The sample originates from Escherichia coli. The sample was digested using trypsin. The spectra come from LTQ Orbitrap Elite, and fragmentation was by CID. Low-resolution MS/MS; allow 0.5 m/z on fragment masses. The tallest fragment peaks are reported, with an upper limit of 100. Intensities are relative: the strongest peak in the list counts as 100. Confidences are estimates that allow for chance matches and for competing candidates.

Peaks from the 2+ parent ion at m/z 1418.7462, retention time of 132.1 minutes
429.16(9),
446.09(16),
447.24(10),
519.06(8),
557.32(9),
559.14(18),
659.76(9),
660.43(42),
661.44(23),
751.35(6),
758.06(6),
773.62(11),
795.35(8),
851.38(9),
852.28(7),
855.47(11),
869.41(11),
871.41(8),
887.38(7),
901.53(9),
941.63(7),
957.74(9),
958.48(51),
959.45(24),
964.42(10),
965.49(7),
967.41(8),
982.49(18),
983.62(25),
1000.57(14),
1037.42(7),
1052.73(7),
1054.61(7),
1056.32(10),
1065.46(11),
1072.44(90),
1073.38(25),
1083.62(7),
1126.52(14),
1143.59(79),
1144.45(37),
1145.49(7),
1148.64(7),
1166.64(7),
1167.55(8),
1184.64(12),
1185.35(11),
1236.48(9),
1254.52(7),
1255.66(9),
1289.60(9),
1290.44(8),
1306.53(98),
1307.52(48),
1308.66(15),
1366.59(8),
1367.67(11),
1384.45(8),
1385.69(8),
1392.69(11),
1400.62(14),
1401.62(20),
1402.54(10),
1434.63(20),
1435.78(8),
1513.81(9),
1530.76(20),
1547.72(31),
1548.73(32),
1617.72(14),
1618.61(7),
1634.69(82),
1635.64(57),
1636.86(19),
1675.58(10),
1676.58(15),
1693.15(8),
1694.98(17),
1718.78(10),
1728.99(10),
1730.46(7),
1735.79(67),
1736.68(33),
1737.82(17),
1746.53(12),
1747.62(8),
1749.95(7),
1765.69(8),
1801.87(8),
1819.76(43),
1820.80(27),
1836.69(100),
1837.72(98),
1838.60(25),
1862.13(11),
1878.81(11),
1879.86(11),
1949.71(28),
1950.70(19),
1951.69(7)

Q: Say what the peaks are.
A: y4 (446.09) | y5 (559.14) | y6 (660.43) | y8 (901.53) | y9 (958.48) | y10 (1072.44) | y11 (1143.59) | y12 (1306.53) | y13 (1434.63) | y14 (1547.72) | y15 (1634.69) | y16 (1735.79) | y17 (1836.69) | y18 (1949.71) | b4 (429.16) | b5 (557.32) | b8 (887.38) | b9 (1000.57) | b12 (1289.60) | b14 (1530.76) | b17 (1878.81) | y10-18 (1054.61) | y11-17 (1126.52) | y15-17 (1617.72) | y16-17 (1718.78) | b8-18 (869.41) | b9-18 (982.49) | b11-18 (1184.64) | b11-17 (1185.35) | b13-18 (1384.45) | b14-17 (1513.81) | y6 isotope (661.44) | y9 isotope (959.45) | y10 isotope (1073.38) | y11 isotope (1144.45) | b12 isotope (1290.44) | y12 isotope (1307.52) | y13 isotope (1435.78) | y14 isotope (1548.73) | y15-17 isotope (1618.61) | y15 isotope (1635.64) | y16 isotope (1736.68) | y17 isotope (1837.72) | b17 isotope (1879.86) | y18 isotope (1950.70)

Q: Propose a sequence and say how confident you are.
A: LTTLQDNTITTSLQYANGQITLNGQK
Certainty: 99%
Lower-ranked matches: none